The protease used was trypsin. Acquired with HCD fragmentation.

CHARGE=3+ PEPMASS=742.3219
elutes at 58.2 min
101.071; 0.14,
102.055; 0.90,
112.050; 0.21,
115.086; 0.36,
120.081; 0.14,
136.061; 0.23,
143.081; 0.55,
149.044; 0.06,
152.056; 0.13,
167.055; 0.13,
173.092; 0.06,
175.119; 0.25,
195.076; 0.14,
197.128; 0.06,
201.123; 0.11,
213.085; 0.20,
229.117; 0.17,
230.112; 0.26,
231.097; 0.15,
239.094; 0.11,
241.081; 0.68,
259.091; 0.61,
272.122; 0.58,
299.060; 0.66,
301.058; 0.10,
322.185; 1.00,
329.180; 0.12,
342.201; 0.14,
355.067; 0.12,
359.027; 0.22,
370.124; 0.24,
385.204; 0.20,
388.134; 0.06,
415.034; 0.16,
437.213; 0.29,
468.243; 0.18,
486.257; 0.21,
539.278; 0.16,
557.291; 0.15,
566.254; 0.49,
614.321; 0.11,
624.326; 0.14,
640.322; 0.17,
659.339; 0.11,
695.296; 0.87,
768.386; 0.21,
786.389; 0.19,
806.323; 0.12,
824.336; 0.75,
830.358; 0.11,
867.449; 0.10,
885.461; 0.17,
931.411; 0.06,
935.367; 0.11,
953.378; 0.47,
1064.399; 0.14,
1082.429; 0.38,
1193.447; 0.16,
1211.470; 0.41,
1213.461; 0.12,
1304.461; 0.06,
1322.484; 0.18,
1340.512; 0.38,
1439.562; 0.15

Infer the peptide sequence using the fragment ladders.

Given a precursor m/z of 742.3219 and a charge of 3+, the neutral mass equals 2223.944 Da.

y series, read from the C-terminus, beginning at water plus a proton (19.018):
y1 175.119: +156.101 = R
y2 322.185: +147.066 = F
y3 437.213: +115.028 = D
y4 566.254: +129.041 = E
y5 695.296: +129.042 = E
y6 824.336: +129.040 = E
y7 953.378: +129.042 = E
y8 1082.429: +129.051 = E
y9 1211.470: +129.041 = E
y10 1340.512: +129.042 = E
y11 1439.562: +99.050 = V
The gap from the last y ion to the whole peptide (MH+) is 785.39, which corresponds to an unresolved gap

Reading from the N-terminal end, the b series starts at a proton (1.007):
b2 143.081: +142.074 = perhaps A + A
b3 272.122: +129.041 = E
b4 385.204: +113.082 = L/I
b5 486.257: +101.053 = T
b6 557.291: +71.034 = A
b8 786.389: +229.098 = tentatively Q + T, order unknown
b9 885.461: +99.072 = V

These singly charged ions give only part of the sequence: {142.074}ELTA{229.098}VEEEEEEEDFR. L is written for L/I.

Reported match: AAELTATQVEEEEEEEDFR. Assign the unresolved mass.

AA weighs 142.074, for the gap of 142.074.
TQ weighs 229.106, for the gap of 229.098.
Calculated mass 2223.966 Da; observed 2223.944 Da.

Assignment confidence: 0.90
Explained peaks: Q immonium = 101.071, E immonium = 102.055, a2 = 115.086, F immonium = 120.081, b2 = 143.081, internal TA = 173.092, y1 = 175.119, internal VE-CO = 201.123, internal VE = 229.117, internal TQ = 230.112, internal EE-CO = 231.097, internal EE-H2O = 241.081, internal EE = 259.091, b3 = 272.122, y2 = 322.185, internal TQV = 329.180, internal EEE-H2O = 370.124, b4 = 385.204, internal EEE = 388.134, y3 = 437.213, b5-H2O = 468.243, b5 = 486.257, b6-H2O = 539.278, b6 = 557.291, y4 = 566.254, b7-H2O = 640.322, y5 = 695.296, b8-H2O = 768.386, b8 = 786.389, y6-H2O = 806.323, y6 = 824.336, b9-H2O = 867.449, b9 = 885.461, y7-H2O = 935.367, y7 = 953.378, y8-H2O = 1064.399, y8 = 1082.429, y9-H2O = 1193.447, y9 = 1211.470, y10-H2O = 1322.484, y10 = 1340.512, y11 = 1439.562